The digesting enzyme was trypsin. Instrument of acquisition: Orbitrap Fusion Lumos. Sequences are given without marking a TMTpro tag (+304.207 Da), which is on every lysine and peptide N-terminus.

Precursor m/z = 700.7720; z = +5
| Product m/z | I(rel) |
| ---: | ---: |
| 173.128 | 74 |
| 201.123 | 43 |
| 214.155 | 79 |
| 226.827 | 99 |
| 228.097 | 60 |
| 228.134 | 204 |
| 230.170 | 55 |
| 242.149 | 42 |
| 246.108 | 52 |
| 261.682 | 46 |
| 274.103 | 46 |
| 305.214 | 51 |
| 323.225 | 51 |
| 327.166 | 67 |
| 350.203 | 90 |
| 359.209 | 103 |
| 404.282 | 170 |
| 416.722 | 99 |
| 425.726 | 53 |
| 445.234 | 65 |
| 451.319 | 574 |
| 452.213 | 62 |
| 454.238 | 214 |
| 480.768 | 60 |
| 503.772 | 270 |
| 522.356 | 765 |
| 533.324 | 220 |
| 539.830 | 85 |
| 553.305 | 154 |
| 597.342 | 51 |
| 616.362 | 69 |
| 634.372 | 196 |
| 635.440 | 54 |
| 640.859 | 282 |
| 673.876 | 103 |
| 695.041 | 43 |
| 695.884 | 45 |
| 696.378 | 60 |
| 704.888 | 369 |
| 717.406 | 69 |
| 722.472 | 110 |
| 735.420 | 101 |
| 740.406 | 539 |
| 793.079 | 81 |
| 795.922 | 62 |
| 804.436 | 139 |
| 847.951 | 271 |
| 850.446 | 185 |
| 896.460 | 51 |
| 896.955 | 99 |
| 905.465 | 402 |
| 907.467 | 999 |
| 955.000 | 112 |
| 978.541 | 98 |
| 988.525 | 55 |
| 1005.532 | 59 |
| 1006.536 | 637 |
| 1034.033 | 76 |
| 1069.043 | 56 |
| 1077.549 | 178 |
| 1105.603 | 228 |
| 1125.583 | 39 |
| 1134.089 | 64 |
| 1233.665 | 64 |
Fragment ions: 451.319 = y1 +K, 522.356 = y2 +A, 261.682 = y2^2+, 635.440 = y3 +I, 722.472 = y4 +S, 539.830 = y7^2+ +RAE, 597.342 = y8^2+ +D, 640.859 = y9^2+ +S, 704.888 = y10^2+ +Q, 740.406 = y11^2+ +A, 804.436 = y12^2+ +Q, 847.951 = y13^2+ +S, 905.465 = y14^2+ +D, 955.000 = y15^2+ +V, 1005.532 = y16^2+ +T, 1034.033 = y17^2+ +G, 1077.549 = y18^2+ +S, 1134.089 = y19^2+ +L, 404.282 = b1 +V, 533.324 = b2 +E, 634.372 = b3 +T, 735.420 = b4 +T, 850.446 = b5 +D, 907.467 = b6 +G, 1006.536 = b7 +V, 1105.603 = b8 +V, 1233.665 = b9 +Q, 695.884 = y10-H2O^2+, 696.378 = y10-NH3^2+, 795.922 = y12-NH3^2+, 896.460 = y14-H2O^2+, 896.955 = y14-NH3^2+, 1069.043 = y18-NH3^2+, 1125.583 = y19-NH3^2+, 616.362 = b3-H2O, 717.406 = b4-H2O, 988.525 = b7-H2O, 978.541 = a7, 173.128 = int. LS-CO, 201.123 = int. LS, 214.155 = int. QL-CO, 228.097 = int. SGT-H2O, 228.134 = int. VQ, 242.149 = int. QL, 246.108 = int. SGT, 274.103 = int. TDG, 305.214 = intact tag
Top candidate: VETTDGVVQLSGTVDSQAQSDRAESIAK (99%)
Modified residues: only the fixed ones
Share of listed intensity explained: 83%
Cleavages seen: 25 of 27
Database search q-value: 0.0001
Observed mass: 3498.824 Da
Residues whose order the peaks leave open: R22-E24